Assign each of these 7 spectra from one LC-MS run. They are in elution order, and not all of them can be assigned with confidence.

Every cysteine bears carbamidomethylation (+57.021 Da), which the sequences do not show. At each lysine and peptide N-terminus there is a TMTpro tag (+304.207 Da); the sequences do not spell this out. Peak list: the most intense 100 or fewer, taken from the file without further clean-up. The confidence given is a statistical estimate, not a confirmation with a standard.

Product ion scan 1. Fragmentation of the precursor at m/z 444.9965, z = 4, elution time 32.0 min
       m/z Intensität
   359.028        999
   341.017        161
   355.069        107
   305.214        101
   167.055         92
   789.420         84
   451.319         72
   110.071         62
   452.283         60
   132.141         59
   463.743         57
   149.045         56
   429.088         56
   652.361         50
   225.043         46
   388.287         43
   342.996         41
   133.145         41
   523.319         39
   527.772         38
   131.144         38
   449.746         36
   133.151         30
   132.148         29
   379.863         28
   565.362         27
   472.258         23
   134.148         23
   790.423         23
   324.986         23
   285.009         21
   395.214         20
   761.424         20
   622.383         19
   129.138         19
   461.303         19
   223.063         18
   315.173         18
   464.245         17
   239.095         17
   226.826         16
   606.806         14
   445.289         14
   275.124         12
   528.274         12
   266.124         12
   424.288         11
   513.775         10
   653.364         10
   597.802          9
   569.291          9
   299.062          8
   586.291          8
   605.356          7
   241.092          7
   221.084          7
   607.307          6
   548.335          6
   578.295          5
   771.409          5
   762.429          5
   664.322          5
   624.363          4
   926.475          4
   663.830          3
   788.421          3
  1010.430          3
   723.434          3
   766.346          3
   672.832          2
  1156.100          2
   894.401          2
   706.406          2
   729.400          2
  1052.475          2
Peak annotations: y1 +K at 451.319 | y2 +N at 565.362 | y3 +G at 622.383 | y4 +T at 723.434 | b1 +F at 452.283 | b2 +A at 523.319 | b3 +E at 652.361 | b4 +H at 789.420 | b4²⁺ at 395.214 | b5 +H at 926.475 | b5²⁺ at 463.743 | b6²⁺ +Q at 527.772 | b7²⁺ +T at 578.295 | b8²⁺ +G at 606.806 | b9²⁺ +N at 663.830 | y2-NH3 at 548.335 | y3-NH3 at 605.356 | y4-NH3 at 706.406 | b4-H2O at 771.409 | b7-H2O²⁺ at 569.291 | b8-H2O²⁺ at 597.802 | a1 at 424.288 | a3 at 624.363 | a4 at 761.424 | immonium H at 110.071 | cleaved tag at 305.214 | reporter at 129.138 | reporter at 131.144 | reporter at 132.141 | reporter at 132.148 | reporter at 133.145 | reporter at 133.151 | reporter at 134.148 | b5²⁺+i at 464.245 | b6²⁺+i at 528.274 | b8²⁺+i at 607.307 | b3+i at 653.364 | a4+i at 762.429 | b4+i at 790.423
Top candidate: FAEHHQTGNK, confident, 99%
Measured neutral mass: 1775.957 Da | Residues the ladder does not order: none

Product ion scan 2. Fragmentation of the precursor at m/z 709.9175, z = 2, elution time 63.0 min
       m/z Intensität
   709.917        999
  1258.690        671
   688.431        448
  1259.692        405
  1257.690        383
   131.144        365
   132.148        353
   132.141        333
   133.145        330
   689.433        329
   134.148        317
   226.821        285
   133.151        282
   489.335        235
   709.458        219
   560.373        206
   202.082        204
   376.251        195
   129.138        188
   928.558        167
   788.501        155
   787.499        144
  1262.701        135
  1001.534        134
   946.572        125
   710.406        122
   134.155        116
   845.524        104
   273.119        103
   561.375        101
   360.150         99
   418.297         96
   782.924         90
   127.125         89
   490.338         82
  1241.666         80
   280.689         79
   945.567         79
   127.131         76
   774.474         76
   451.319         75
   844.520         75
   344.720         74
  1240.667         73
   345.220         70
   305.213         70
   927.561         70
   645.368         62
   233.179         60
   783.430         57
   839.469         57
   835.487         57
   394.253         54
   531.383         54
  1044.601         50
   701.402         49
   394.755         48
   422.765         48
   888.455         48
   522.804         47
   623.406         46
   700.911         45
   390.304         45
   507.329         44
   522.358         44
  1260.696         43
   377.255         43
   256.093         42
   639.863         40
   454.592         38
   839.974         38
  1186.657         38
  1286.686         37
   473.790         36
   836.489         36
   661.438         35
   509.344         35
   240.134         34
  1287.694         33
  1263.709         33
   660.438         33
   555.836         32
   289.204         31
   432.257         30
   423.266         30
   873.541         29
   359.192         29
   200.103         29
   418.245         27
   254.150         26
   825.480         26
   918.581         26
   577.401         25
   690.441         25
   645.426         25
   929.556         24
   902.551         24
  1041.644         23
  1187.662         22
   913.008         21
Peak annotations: y4 at 432.257 | y6 +VN at 645.368 | y8 +NE at 888.455 | y9 +I at 1001.534 | b1 +I at 418.297 | b2 +I at 531.383 | b3 +N at 645.426 | b4 +E at 774.474 | b5 +V at 873.541 | b7 +NG at 1044.601 | a1 at 390.304 | prec-H2O²⁺ at 700.911 | prec-NH3²⁺ at 701.402 | prec²⁺ at 709.917 | cleaved tag at 305.213 | reporter at 127.125 | reporter at 127.131 | reporter at 129.138 | reporter at 131.144 | reporter at 132.141 | reporter at 132.148 | reporter at 133.145 | reporter at 133.151 | reporter at 134.148 | reporter at 134.155
Top candidate: IINEVNGISR, probable, 90%
Measured neutral mass: 1417.820 Da | Residues the ladder does not order: I8-R10

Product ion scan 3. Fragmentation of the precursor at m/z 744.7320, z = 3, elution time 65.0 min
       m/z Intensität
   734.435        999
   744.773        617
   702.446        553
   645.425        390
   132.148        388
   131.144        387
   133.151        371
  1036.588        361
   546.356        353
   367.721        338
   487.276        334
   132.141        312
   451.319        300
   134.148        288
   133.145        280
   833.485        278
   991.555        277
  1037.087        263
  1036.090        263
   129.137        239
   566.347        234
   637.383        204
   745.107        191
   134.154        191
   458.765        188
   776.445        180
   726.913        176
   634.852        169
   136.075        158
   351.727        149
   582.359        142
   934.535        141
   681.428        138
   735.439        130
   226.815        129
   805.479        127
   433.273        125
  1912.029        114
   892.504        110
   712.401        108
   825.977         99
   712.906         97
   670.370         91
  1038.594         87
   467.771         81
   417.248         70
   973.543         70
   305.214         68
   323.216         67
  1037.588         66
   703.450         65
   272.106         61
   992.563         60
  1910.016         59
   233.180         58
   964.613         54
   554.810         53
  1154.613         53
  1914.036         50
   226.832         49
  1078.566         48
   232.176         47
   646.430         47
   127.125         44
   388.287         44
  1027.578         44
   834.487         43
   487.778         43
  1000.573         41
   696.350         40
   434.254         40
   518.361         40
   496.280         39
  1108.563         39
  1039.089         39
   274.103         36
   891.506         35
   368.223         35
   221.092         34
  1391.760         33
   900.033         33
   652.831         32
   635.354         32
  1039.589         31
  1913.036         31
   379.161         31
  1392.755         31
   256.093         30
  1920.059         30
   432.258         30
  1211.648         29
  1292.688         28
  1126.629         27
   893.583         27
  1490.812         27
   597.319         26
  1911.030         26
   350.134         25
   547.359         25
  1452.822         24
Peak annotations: y1 +K at 451.319 | y2 +D at 566.347 | y3 +A at 637.383 | y4 +P at 734.435 | y4²⁺ at 367.721 | y5 +A at 805.479 | y6 +S at 892.504 | y8 +GE at 1078.566 | b2 +GA at 433.273 | b3 +I at 546.356 | b4 +V at 645.425 | b5 +G at 702.446 | b6 +M at 833.485 | b7 +T at 934.535 | b8 +G at 991.555 | b9 +Y at 1154.613 | b10 +G at 1211.648 | b8-H2O at 973.543 | a3 at 518.361 | a9 at 1126.629 | int(GY) at 221.092 | int(GES-H2O) at 256.093 | int(GES) at 274.103 | int(YGE) at 350.134 | int(TGYG) at 379.161 | immonium Y at 136.075 | cleaved tag at 305.214 | reporter at 127.125 | reporter at 129.137 | reporter at 131.144 | reporter at 132.141 | reporter at 132.148 | reporter at 133.145 | reporter at 133.151 | reporter at 134.148 | reporter at 134.154 | y4²⁺+i at 368.223 | b3+i at 547.359 | b4+i at 646.430 | b5+i at 703.450 | y4+i at 735.439 | b6+i at 834.487 | b8+i at 992.563
Top candidate: GAIVGMTGYGESAPADK, confident, 99%
Measured neutral mass: 2231.174 Da | Residues the ladder does not order: G1-A2

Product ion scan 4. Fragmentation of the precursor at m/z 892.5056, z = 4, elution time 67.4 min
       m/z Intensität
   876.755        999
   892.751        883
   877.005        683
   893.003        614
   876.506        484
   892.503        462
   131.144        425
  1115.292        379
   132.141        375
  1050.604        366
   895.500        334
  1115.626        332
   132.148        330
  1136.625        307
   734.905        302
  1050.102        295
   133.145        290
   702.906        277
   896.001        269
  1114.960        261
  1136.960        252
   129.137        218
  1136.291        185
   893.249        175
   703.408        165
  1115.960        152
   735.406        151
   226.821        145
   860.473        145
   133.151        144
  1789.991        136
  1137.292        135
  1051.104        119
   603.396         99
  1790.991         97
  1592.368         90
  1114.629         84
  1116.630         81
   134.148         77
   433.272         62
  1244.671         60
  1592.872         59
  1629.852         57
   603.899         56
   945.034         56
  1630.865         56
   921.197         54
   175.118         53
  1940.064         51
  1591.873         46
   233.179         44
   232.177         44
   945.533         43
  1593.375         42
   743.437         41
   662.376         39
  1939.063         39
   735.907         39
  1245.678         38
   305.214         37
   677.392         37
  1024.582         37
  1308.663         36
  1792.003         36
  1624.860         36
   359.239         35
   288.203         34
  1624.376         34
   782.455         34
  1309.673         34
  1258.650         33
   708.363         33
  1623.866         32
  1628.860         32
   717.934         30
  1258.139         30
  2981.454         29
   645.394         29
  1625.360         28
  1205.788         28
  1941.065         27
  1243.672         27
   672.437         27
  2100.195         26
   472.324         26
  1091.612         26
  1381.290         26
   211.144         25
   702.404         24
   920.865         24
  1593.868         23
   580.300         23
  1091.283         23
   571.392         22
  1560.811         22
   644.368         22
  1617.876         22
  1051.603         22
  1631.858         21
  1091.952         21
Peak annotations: y1 +R at 175.118 | y2 +L at 288.203 | y3 +A at 359.239 | y4 +I at 472.324 | y5 +V at 571.392 | y6 +T at 672.437 | y8 +KT at 1205.788 | y8²⁺ at 603.396 | y10²⁺ +ND at 717.934 | y11²⁺ +E at 782.455 | y13 +PE at 1789.991 | y13²⁺ at 895.500 | y14²⁺ +V at 945.034 | y16²⁺ +PL at 1050.102 | y20³⁺ at 920.865 | b1 +Q at 433.272 | b2 +M(ox) at 580.300 | b3 +Q at 708.363 | b7²⁺ at 677.392 | b8²⁺ +D at 734.905 | b3-CH4SO at 644.368 | b4-CH4SO at 743.437 | prec-CH4SO⁴⁺ at 876.506 | prec⁴⁺ at 892.503 | int(NDK) at 662.376 | int(GKDP) at 702.404 | cleaved tag at 305.214 | reporter at 129.137 | reporter at 131.144 | reporter at 132.141 | reporter at 132.148 | reporter at 133.145 | reporter at 133.151 | reporter at 134.148 | y8²⁺+i at 603.899 | b8²⁺+i at 735.406 | b8²⁺+2i at 735.907 | prec-CH4SO⁴⁺+i at 876.755 | prec-CH4SO⁴⁺+2i at 877.005 | prec⁴⁺+i at 892.751 | prec⁴⁺+2i at 893.003 | prec⁴⁺+3i at 893.249 | y13²⁺+i at 896.001 | y20³⁺+i at 921.197 | y14²⁺+i at 945.533 | y16²⁺+i at 1050.604 | y16²⁺+2i at 1051.104 | y16²⁺+3i at 1051.603 | y13+i at 1790.991 | y13+2i at 1792.003
Top candidate: QM(ox)QVGGKDPLVPEENDKTTVIALR, confident, 99%
Measured neutral mass: 3565.993 Da | Residues the ladder does not order: G5-K7, P9-L10, P12-E13, N15-D16, K17-T18

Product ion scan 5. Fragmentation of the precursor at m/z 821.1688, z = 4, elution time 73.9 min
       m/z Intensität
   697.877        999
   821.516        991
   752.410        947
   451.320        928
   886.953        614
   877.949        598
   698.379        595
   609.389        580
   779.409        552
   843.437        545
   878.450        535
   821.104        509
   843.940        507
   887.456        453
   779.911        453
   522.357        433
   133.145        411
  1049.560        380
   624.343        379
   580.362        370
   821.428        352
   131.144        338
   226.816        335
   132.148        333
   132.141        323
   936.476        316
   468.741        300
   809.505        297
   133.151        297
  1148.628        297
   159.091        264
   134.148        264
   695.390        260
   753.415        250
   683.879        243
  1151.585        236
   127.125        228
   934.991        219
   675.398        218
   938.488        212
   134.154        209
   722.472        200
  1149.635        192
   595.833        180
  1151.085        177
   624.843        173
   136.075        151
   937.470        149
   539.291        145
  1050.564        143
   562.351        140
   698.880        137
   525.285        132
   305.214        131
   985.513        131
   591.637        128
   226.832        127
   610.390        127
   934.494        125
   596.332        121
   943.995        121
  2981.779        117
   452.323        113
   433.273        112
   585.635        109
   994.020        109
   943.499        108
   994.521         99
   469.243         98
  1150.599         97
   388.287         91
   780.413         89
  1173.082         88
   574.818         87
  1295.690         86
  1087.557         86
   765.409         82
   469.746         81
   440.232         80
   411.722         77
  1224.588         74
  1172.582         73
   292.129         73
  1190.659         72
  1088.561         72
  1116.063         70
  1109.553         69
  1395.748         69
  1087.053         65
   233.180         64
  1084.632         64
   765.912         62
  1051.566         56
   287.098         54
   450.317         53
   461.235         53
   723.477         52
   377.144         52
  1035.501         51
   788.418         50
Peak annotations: y1 +K at 451.320 | y2 +E at 580.362 | y3 +D at 695.390 | y4 +G at 752.410 | y5 +W at 938.488 | y7 +GN at 1109.553 | y8 +D at 1224.588 | b6²⁺ at 539.291 | b7 +I at 1190.659 | b7²⁺ at 595.833 | b8²⁺ +G at 624.343 | b9²⁺ +F at 697.877 | b10²⁺ +Y at 779.409 | b11²⁺ +Q at 843.437 | b12²⁺ +S at 886.953 | b13²⁺ +I at 943.499 | b14²⁺ +T at 994.020 | b16²⁺ +AD at 1087.053 | b18²⁺ +GN at 1172.582 | y2-H2O at 562.351 | y5-NH3²⁺ at 461.235 | y6-NH3 at 1035.501 | b12-H2O²⁺ at 877.949 | b13-H2O²⁺ at 934.494 | b13-NH3²⁺ at 934.991 | b14-NH3²⁺ at 985.513 | int(DGN) at 287.098 | int(YQ) at 292.129 | immonium Y at 136.075 | immonium W at 159.091 | cleaved tag at 305.214 | reporter at 127.125 | reporter at 131.144 | reporter at 132.141 | reporter at 132.148 | reporter at 133.145 | reporter at 133.151 | reporter at 134.148 | reporter at 134.154 | y1+i at 452.323 | b7²⁺+i at 596.332 | b8²⁺+i at 624.843 | b9²⁺+i at 698.379 | b9²⁺+2i at 698.880 | y4+i at 753.415 | b10²⁺+i at 779.911 | b10²⁺+2i at 780.413 | b11²⁺+i at 843.940 | b12-H2O²⁺+i at 878.450 | b12²⁺+i at 887.456 | b13²⁺+i at 943.995 | b14²⁺+i at 994.521 | b16²⁺+i at 1087.557 | b18²⁺+i at 1173.082
Top candidate: YRPNNQIGFYQSITADGNWGDEK, confident, 99%
Measured neutral mass: 3280.646 Da | Residues the ladder does not order: Y1-Q6, G17-N18

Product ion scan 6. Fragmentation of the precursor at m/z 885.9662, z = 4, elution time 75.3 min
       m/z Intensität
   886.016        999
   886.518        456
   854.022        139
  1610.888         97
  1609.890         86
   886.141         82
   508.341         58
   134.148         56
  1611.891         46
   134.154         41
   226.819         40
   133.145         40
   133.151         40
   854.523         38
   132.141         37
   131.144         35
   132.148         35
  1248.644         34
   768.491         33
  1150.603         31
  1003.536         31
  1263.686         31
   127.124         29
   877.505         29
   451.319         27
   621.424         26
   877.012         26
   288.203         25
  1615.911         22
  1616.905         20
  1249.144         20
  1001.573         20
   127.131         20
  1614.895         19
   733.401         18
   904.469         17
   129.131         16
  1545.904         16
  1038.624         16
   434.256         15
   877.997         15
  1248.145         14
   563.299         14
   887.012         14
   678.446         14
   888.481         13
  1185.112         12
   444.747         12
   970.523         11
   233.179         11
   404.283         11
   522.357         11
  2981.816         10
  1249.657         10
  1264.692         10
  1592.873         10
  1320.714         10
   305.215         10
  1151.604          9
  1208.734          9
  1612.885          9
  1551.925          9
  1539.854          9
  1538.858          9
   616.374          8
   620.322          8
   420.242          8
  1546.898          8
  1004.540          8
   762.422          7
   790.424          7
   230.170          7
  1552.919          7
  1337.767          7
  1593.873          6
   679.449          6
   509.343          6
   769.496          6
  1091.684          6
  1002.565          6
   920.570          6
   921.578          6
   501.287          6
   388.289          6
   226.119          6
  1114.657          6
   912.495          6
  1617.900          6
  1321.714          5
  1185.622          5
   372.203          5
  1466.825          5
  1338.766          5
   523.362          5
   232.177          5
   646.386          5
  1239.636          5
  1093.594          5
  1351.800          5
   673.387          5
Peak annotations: y5 at 616.374 | y9²⁺ at 501.287 | y10 +L at 1114.657 | b1 +V at 404.283 | b3 +QN at 646.386 | b5 +NQ at 888.481 | b6 +I at 1001.573 | y15-H2O at 1609.890 | cleaved tag at 305.215 | reporter at 127.124 | reporter at 127.131 | reporter at 129.131 | reporter at 131.144 | reporter at 132.141 | reporter at 132.148 | reporter at 133.145 | reporter at 133.151 | reporter at 134.148 | reporter at 134.154 | y15-H2O+i at 1610.888 | y15-H2O+2i at 1611.891 | y15-H2O+3i at 1612.885
Top candidate: VQNNQISGGQLGGMPQAADQQLNASIIVQTR, probable, 90%
Measured neutral mass: 3539.836 Da | Residues the ladder does not order: Q2-N3, N4-Q5, S7-Q21, N23-I26, I27-R31

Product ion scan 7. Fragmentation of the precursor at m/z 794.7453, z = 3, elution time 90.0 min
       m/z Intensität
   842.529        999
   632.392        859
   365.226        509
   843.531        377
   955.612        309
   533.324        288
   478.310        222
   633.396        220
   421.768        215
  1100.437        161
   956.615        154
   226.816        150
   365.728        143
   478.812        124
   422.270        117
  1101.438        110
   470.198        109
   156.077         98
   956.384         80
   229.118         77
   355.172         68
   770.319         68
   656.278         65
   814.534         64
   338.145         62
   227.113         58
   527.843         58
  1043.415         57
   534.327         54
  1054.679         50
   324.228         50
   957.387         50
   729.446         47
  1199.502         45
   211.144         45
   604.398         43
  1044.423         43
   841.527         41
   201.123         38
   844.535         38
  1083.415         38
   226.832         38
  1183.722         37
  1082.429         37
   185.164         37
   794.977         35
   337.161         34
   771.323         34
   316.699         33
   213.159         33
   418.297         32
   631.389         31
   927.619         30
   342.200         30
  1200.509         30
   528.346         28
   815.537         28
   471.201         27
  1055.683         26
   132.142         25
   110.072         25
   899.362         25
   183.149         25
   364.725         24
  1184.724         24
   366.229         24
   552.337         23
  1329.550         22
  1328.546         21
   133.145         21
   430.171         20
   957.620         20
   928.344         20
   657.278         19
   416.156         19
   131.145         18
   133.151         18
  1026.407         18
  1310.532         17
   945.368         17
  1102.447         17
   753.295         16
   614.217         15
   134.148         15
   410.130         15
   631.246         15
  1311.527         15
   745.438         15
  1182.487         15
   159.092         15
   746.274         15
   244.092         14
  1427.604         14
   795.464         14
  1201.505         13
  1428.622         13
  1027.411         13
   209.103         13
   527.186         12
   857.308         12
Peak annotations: y1 +H at 156.077 | y2 +A at 227.113 | y3 +Q at 355.172 | y4 +D at 470.198 | y5 +W at 656.278 | y6 +N at 770.319 | y7 +E at 899.362 | y8 +G at 956.384 | y9 +S at 1043.415 | y10 +G at 1100.437 | y11 +V at 1199.502 | y12 +E at 1328.546 | y13 +V at 1427.604 | b1 +L at 418.297 | b2 +D at 533.324 | b3 +V at 632.392 | b4 +P at 729.446 | b5 +L at 842.529 | b6 +L at 955.612 | b7 +V at 1054.679 | b8 +E at 1183.722 | y2-H2O at 209.103 | y3-H2O at 337.161 | y3-NH3 at 338.145 | y6-NH3 at 753.295 | y10-H2O at 1082.429 | y10-NH3 at 1083.415 | y11-NH3 at 1182.487 | y12-H2O at 1310.532 | a3 at 604.398 | a5 at 814.534 | a6 at 927.619 | int(PL-CO) at 183.149 | int(LV-CO) at 185.164 | int(VE-CO) at 201.123 | int(PL) at 211.144 | int(LV) at 213.159 | int(VE) at 229.118 | int(EN) at 244.092 | int(PLL) at 324.228 | int(LVE) at 342.200 | int(NWD) at 416.156 | int(ENW) at 430.171 | int(PLLVE) at 552.337 | immonium H at 110.072 | immonium W at 159.092 | reporter at 131.145 | reporter at 132.142 | reporter at 133.145 | reporter at 133.151 | reporter at 134.148 | y4+i at 471.201 | b2+i at 534.327 | b3+i at 633.396 | y5+i at 657.278 | y6+i at 771.323 | a5+i at 815.537 | b5+i at 843.531 | b5+2i at 844.535 | b6+i at 956.615 | y8+i at 957.387 | b6+2i at 957.620 | y9+i at 1044.423 | b7+i at 1055.683 | y10+i at 1101.438 | y10+2i at 1102.447 | b8+i at 1184.724 | y11+i at 1200.509 | y11+2i at 1201.505 | y12-H2O+i at 1311.527 | y12+i at 1329.550
Top candidate: LDVPLLVEVGSGENWDQAH, possible, 50%; else IDVPLLVEVGSGENWDQAH, possible, 50%
Measured neutral mass: 2381.214 Da

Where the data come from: Digest: trypsin. Data were collected on Orbitrap Fusion Lumos.